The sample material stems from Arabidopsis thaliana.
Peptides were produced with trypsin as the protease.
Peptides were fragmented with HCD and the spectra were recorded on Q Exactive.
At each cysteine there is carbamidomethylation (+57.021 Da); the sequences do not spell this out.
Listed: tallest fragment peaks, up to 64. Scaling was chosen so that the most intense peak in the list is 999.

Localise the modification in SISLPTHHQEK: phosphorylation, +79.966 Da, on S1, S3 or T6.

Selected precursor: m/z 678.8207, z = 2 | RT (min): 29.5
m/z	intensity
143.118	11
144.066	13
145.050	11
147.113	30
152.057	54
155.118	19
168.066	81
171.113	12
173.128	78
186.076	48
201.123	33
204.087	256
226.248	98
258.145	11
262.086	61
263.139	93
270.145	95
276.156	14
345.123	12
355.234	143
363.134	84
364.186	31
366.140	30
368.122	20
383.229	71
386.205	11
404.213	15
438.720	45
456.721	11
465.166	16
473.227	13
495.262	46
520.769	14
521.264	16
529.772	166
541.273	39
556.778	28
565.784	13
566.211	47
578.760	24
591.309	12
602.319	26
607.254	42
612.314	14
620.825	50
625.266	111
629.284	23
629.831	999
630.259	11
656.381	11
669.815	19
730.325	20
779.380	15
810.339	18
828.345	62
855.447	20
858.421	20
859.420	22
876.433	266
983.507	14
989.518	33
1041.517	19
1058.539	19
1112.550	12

Compatible with b(2) at 201.123 and y(9) 2+ at 578.760: S3. Not compatible: S1. Compatible with y(7) 2+ at 438.720, y(8) 2+ at 495.262 and y(7) at 876.433: S3. Not compatible: T6. The modification lies on S3, hence SIS(+79.97)LPTHHQEK.

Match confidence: 0.99
Labelled peaks:
629.831 → prec-H3PO4 2+
876.433 → y(7)
529.772 → y(9)-H3PO4 2+
270.145 → b(3)-H3PO4
173.128 → a(2)
383.229 → b(4)-H3PO4
495.262 → y(8) 2+
438.720 → y(7) 2+
541.273 → y(4)
989.518 → y(8)
201.123 → b(2)
147.113 → y(1)
556.778 → b(10)-H3PO4 2+
578.760 → y(9) 2+
859.420 → y(7)-H2O 13C
730.325 → PTHHQE internal
858.421 → y(7)-H2O
368.122 → b(3)
855.447 → b(8)-H3PO4
669.815 → prec-H2O 2+
1058.539 → y(9)-H3PO4
779.380 → y(6)
404.213 → y(3)
276.156 → y(2)
983.507 → b(9)-H3PO4
473.227 → PTHH internal
1112.550 → b(10)-H3PO4
386.205 → y(3)-H2O
258.145 → y(2)-H2O